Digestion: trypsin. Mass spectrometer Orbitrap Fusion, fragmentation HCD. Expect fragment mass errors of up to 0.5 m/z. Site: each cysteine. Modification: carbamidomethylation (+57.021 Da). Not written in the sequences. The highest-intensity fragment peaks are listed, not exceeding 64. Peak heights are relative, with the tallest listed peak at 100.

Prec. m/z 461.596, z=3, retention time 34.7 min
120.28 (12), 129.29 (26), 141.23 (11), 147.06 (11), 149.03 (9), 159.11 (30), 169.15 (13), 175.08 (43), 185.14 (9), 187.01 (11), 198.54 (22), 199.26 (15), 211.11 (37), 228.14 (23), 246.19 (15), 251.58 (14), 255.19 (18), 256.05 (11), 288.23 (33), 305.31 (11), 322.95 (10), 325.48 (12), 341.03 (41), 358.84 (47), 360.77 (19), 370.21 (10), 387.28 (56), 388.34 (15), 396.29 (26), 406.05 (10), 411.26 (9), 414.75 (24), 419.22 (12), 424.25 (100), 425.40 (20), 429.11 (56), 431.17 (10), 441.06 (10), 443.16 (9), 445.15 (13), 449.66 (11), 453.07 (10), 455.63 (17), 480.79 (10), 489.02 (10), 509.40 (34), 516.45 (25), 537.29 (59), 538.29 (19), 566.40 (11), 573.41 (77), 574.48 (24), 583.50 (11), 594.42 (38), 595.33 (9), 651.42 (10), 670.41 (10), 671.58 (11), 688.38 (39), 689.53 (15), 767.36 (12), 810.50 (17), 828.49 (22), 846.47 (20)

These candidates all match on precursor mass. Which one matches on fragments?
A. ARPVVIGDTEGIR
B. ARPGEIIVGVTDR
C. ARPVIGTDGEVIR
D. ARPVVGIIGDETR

C, ARPVIGTDGEVIR. Count the b and y ions that match: 7 for A, 5 for B, 14 for C and 5 for D.

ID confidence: almost certain, 99%
Assignments: [(175.08, "y(1)"), (211.11, "b(2)-NH3"), (228.14, "b(2)"), (288.23, "y(2)"), (387.28, "y(3)"), (388.34, "y(3) isotope"), (396.29, "a(4)"), (424.25, "b(4)"), (425.40, "b(4) isotope"), (455.63, "precursor-H2O^3"), (509.40, "a(5)"), (516.45, "y(4)"), (537.29, "b(5)"), (538.29, "b(5) isotope"), (573.41, "y(5)"), (574.48, "y(5) isotope"), (594.42, "b(6)"), (595.33, "b(6) isotope"), (688.38, "y(6)"), (689.53, "y(6) isotope"), (810.50, "b(8)"), (846.47, "y(8)")]